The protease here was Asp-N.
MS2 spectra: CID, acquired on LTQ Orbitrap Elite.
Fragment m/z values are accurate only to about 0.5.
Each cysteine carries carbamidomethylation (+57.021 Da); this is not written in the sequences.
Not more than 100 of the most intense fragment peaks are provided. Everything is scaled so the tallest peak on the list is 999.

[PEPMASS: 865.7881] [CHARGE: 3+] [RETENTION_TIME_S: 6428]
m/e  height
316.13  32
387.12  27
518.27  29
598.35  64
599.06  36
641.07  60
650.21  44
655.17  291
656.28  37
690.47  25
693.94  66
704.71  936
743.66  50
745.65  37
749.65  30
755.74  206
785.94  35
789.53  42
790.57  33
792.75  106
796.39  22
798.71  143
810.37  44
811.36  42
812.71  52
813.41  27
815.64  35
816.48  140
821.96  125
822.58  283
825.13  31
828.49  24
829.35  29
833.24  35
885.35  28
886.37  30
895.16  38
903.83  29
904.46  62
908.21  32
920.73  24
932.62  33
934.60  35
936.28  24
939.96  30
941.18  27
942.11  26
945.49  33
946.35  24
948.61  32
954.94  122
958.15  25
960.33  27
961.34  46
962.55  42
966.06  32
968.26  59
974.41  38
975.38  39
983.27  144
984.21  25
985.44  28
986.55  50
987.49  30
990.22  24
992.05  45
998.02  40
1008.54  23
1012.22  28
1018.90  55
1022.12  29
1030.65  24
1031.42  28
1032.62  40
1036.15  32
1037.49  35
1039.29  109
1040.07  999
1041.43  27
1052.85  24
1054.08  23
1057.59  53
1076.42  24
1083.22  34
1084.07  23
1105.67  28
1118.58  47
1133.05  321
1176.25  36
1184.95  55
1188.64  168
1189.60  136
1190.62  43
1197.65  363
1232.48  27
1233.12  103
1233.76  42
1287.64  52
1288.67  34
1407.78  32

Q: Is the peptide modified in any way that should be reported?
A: No modifications to list.

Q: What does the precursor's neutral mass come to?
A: In daltons, 2594.342, from (m/z − 1.00728) × 3.

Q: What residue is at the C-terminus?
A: Leucine or isoleucine (L/I).

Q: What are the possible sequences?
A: DLTTETGIHRAIVPSGASTGIWEAL
How sure: 98%
Next best: none in contention

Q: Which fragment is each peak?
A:
mz,ion
518.27,y4
789.53,y7
1188.64,y12
1287.64,y13
655.17,b12^2
1407.78,b13
704.71,b13^2
954.94,b19^2
983.27,b20^2
1039.29,b21^2
1133.05,b22^2
755.74,b22^3
798.71,b23^3
1233.12,b24^2
822.58,b24^3
792.75,b23-H2O^3 or b23-NH3^3
1189.60,y12+i
1288.67,y13+i

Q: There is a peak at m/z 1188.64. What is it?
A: m/z 1188.64 is y12: the last 12 residues (PSGASTGIWEAL), charge 1+.

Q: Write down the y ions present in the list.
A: y4, y7, y12 and y13.